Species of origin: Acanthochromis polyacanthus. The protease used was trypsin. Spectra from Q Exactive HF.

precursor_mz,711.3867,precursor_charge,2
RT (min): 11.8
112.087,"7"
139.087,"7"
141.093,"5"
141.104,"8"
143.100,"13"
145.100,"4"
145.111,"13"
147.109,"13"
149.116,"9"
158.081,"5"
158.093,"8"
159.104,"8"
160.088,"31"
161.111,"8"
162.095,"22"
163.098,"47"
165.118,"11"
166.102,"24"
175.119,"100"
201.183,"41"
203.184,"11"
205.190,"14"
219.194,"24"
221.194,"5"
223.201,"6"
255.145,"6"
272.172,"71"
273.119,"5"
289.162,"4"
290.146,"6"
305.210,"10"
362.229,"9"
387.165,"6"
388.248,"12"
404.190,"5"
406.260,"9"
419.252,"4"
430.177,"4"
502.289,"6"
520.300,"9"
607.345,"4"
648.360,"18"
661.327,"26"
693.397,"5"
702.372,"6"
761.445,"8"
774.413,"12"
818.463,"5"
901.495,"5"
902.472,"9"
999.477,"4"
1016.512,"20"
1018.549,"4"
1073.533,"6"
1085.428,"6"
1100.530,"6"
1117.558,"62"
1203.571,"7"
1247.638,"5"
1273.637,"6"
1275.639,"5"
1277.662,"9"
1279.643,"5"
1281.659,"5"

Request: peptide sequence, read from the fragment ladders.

The precursor at m/z 711.3867 with charge 2+ has a neutral mass of 1420.759 Da.

y-ion ladder, read starting at the C-terminus, from H2O plus a proton (19.018):
y1 175.119: +156.101 = R
y2 290.146: +115.027 = D
y3 404.190: +114.044 = N
y? 661.327: +257.137 = a gap consistent with R + T
y? 774.413: +113.086 = L/I
y? 902.472: +128.059 = Q
y? 1016.512: +114.040 = N
End of the y ladder to MH+: 405.25 = T with the terminal +304.21

The b ions, taken from the N-terminus, build up from a proton (1.007):
b1 406.260: +405.253 = T with the terminal +304.21
b2 520.300: +114.040 = N
b3 648.360: +128.060 = Q
b4 761.445: +113.085 = L/I
b5 818.463: +57.018 = G
b? 1247.638: +429.175 = an open gap
Last b ion to whole peptide (MH+, less water): 156.12 = R

The complement of y 404.190 lies 200.12 from b 818.463: a gap consistent with L/I + S, or T + V

These steps get as far as [iTRAQ8plex]-TNQLG<200.12>NDR, leaving the gaps open. I and L are not distinguished.

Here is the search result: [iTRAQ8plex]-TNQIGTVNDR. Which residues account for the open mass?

The gap of 200.12 is TV, calculated 200.116.
Its calculated mass is 1420.758 Da, and the precursor gives 1420.759.

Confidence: confident
Annotation: 175.119 y1, 290.146 y2, 404.190 y3, 661.327 y6, 774.413 y7, 902.472 y8, 1016.512 y9, 406.260 b1, 520.300 b2, 648.360 b3, 761.445 b4, 818.463 b5, 1247.638 b9, 158.093 y1-NH3, 273.119 y2-NH3, 387.165 y3-NH3, 999.477 y9-NH3, 502.289 b2-H2O, 901.495 b6-H2O, 702.372 prec-H2O²⁺, 112.087 immonium R-NH3, 305.210 cleaved tag